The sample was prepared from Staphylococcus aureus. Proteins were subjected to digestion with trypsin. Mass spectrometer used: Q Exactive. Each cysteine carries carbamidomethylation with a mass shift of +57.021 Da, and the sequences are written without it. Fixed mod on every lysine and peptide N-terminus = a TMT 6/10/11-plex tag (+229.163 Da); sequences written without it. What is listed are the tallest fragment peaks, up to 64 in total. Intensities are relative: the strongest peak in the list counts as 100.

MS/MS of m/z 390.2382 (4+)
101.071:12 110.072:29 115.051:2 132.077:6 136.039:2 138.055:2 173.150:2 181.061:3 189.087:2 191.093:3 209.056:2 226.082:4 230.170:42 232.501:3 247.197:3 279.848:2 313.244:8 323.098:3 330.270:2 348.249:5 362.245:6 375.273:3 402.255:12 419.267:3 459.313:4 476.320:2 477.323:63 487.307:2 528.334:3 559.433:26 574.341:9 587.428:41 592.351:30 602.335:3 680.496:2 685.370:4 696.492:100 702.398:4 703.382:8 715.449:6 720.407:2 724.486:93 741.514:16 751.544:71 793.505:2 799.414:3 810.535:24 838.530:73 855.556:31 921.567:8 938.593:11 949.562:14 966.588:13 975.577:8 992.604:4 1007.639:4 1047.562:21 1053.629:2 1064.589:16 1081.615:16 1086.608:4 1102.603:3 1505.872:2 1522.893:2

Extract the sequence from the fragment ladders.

Precursor (4+) at m/z 390.2382: neutral mass 1556.924 Da.

y ladder, read from the C-terminal end, beginning with water plus a proton (19.018):
y2 477.323: +458.305 = perhaps K(+229.16) + T (order unknown)
y3 592.351: +115.028 = D
y4 720.407: +128.056 = Q
Spacing between the final y ion and MH+: 837.52 = a gap that this step does not resolve

b-ion series, N-terminus onward, starting at 1.007 (a proton):
b1 587.428: +586.421 = K(+229.16) with the terminal +229.16
b2 724.486: +137.058 = H
b3 838.530: +114.044 = N
b4 966.588: +128.058 = Q
b5 1081.615: +115.027 = D
What is left from the last b ion to MH+ less water: 458.31 = perhaps K(+229.16) + T (order unknown)

Result: KHNQD{458.305}, incomplete where a mass is shown.

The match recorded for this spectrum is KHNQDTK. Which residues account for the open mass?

The gap of 458.305 is TK(tmt), calculated 458.306.
Its calculated mass is 1556.924 Da, and the precursor gives 1556.924.

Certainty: 99%
Peak labels: 696.49: a2, 724.49: b2, 838.53: b3, 477.32: y2, 230.17: tag ion, 587.43: b1, 592.35: y3, 110.07: immonium H, 559.43: a1, 810.54: a3, 1081.62: b5, 1064.59: b5-NH3, 949.56: b4-NH3, 966.59: b4, 101.07: immonium Q, 938.59: a4, 574.34: y3-H2O, 703.38: y4-NH3, 459.31: y2-H2O, 702.40: y4-H2O, 720.41: y4